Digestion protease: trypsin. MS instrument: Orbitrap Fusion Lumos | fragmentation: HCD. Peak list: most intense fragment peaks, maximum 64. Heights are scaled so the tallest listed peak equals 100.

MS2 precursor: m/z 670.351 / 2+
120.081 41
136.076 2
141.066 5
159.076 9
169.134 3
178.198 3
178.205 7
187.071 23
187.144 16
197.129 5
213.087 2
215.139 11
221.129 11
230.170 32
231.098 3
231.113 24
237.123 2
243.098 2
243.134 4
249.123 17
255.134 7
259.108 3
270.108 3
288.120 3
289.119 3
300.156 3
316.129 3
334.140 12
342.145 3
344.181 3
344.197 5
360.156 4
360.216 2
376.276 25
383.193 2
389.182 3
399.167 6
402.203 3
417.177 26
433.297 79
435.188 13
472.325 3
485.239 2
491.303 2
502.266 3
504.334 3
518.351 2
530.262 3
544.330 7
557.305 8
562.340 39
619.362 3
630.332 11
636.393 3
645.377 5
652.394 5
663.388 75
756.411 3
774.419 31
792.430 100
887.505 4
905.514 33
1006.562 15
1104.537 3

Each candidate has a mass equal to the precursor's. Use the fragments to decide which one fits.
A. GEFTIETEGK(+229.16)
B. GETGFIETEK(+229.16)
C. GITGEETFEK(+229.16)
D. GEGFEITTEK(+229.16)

Answer: A (GEFTIETEGK(+229.16)). Match counts for b and y ions: 10 for A, 3 for B, 2 for C and 2 for D.

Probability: 99%
Peaks accounted for: 120.08 -> immonium F, 159.08 -> a2, 187.07 -> b2, 187.14 -> internal TI-CO, 197.13 -> internal TI-H2O, 213.09 -> internal ET-H2O, 215.14 -> internal TI, 221.13 -> internal FT-CO, 230.17 -> whole tag, 231.10 -> internal ET, 231.11 -> internal FT-H2O, 243.13 -> internal IE, 249.12 -> internal FT, 270.11 -> internal TEG-H2O, 288.12 -> internal TEG, 316.13 -> b3-H2O, 334.14 -> b3, 344.18 -> internal TIE, 376.28 -> y1, 417.18 -> b4-H2O, 433.30 -> y2, 435.19 -> b4, 530.26 -> b5-H2O, 544.33 -> y3-H2O, 562.34 -> y3, 645.38 -> y4-H2O, 663.39 -> y4, 774.42 -> y5-H2O, 792.43 -> y5, 887.51 -> y6-H2O, 905.51 -> y6, 1006.56 -> y7